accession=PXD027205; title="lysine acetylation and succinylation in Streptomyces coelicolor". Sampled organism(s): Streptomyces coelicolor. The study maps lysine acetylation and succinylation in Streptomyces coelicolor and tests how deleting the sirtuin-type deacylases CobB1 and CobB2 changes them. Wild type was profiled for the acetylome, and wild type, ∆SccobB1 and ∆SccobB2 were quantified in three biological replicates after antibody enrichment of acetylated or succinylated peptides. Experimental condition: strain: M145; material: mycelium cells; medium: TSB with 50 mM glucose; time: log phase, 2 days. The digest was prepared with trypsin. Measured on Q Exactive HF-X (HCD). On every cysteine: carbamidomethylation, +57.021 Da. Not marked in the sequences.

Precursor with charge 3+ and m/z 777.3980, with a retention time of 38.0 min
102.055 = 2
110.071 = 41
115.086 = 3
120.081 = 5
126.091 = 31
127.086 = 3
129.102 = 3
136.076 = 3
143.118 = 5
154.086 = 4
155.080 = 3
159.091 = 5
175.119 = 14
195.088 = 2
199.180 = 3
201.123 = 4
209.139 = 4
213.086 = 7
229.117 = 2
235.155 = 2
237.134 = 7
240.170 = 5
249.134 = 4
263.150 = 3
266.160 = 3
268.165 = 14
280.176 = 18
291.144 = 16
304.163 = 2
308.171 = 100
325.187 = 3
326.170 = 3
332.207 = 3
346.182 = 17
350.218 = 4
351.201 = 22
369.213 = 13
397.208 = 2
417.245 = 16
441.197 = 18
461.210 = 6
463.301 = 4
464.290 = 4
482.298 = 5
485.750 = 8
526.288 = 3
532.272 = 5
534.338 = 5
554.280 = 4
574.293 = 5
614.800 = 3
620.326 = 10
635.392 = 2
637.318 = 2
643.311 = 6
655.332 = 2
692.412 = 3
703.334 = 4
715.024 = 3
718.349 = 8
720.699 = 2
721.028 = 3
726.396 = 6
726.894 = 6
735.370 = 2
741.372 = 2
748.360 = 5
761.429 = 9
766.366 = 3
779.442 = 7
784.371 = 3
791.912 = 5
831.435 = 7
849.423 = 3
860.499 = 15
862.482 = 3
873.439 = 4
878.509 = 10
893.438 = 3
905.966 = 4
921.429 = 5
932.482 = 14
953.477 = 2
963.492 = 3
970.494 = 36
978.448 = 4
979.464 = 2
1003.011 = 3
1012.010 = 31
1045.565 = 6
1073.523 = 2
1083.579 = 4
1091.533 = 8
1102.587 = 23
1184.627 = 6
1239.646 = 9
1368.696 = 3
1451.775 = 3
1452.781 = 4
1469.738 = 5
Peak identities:
- 102.055: E immonium
- 110.071: H immonium
- 126.091: K(ac)-NH3 immonium
- 143.118: a1+
- 159.091: W immonium
- 175.119: y1+
- 195.088: internal-HG
- 201.123: internal-DL-CO
- 213.086: internal-PD
- 229.117: internal-DL
- 280.176: a2+
- 291.144: b2-NH3+
- 304.163: y2+
- 308.171: b2+
- 326.170: internal-PDL
- 417.245: y3+
- 441.197: internal-PDLD
- 532.272: y4+
- 554.280: internal-PDLDI
- 614.800: b10++
- 620.326: y10++
- 643.311: b11++
- 655.332: internal-PDLDIT
- 718.349: y5+
- 720.699: y18+++
- 721.028: y18+++ M+1
- 735.370: y12++
- 741.372: b13-H2O++
- 748.360: b6+
- 791.912: y13++
- 831.435: y6+
- 849.423: y14++
- 905.966: y15++
- 932.482: y7+
- 1003.011: y17-H2O++
- 1012.010: y17++
- 1045.565: y8+
- 1073.523: b9-H2O+
- 1091.533: b9+
- 1102.587: y9+
- 1239.646: y10+
- 1368.696: y11+
- 1469.738: y12+
Proposed peptide: K(ac)HPDLDITEHGLTLWDLER - 0.99
Chemical formula: C104H160N28O33
Theoretical neutral mass: 2329.1703 Da
Explained intensity: 59%
Cleavages seen: 17 of 18
Protein: Multifunctional 2-oxoglutarate metabolism enzyme (SCO5281, Q9FBR4)
Measured neutral mass: 2329.172 Da
Residues whose order the peaks leave open: P3-D4